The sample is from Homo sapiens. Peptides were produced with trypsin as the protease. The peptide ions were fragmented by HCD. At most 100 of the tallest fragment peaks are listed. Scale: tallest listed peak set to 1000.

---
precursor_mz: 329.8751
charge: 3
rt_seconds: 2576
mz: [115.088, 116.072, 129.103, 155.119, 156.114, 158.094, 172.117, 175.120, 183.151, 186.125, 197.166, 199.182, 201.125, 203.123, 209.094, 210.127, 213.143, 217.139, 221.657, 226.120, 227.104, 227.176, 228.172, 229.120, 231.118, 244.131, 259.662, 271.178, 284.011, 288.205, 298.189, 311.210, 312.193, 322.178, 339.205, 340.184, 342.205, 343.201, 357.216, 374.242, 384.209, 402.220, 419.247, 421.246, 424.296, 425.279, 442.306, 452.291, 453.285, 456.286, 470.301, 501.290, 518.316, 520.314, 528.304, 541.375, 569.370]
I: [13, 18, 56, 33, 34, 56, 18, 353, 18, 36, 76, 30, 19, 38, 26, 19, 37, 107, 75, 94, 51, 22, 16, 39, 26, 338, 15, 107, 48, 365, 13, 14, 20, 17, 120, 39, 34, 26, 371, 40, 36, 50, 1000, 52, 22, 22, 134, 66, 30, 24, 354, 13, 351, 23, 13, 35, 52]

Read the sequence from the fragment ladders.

A precursor at m/z 329.8751 with charge 3+ means a neutral mass of 986.603 Da.

Reading from the C-terminal end, the y series starts at water plus a proton (19.018):
y1 175.120: +156.102 = R
y2 288.205: +113.085 = L/I
y3 419.247: +131.042 = M
y4 518.316: +99.069 = V
Gap from the last y ion to MH+: 469.29 = a gap (residues unknown)

b series, reading in from the N-terminus, initial value a proton (1.007):
b2 244.131: +243.124 = a gap, perhaps D + K, or R + S
b3 357.216: +113.085 = L/I
b4 470.301: +113.085 = L/I
b5 569.370: +99.069 = V
Final b -> MH+ less water: 400.23 = a gap (residues unknown)

These steps get as far as (243.124 Da)LLVMLR, leaving the gaps open. Mass does not tell L from I, so L stands for either.

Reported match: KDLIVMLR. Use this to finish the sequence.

Gap 243.124 -> KD (243.122)
The peptide's calculated mass is 986.595 Da.

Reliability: near certain
Annotated peaks:
* 175.12 = y1
* 288.21 = y2
* 419.25 = y3
* 210.13 = y3++
* 518.32 = y4
* 259.66 = y4++
* 244.13 = b2
* 357.22 = b3
* 470.30 = b4
* 569.37 = b5
* 158.09 = y1-NH3
* 271.18 = y2-NH3
* 402.22 = y3-NH3
* 501.29 = y4-NH3
* 226.12 = b2-H2O
* 227.10 = b2-NH3
* 339.21 = b3-H2O
* 452.29 = b4-H2O
* 442.31 = a4
* 541.38 = a5
* 199.18 = internal LI-CO
* 201.13 = internal DL-CO
* 203.12 = internal VM-CO
* 227.18 = internal LI
* 229.12 = internal DL
* 231.12 = internal VM
* 342.21 = internal DLI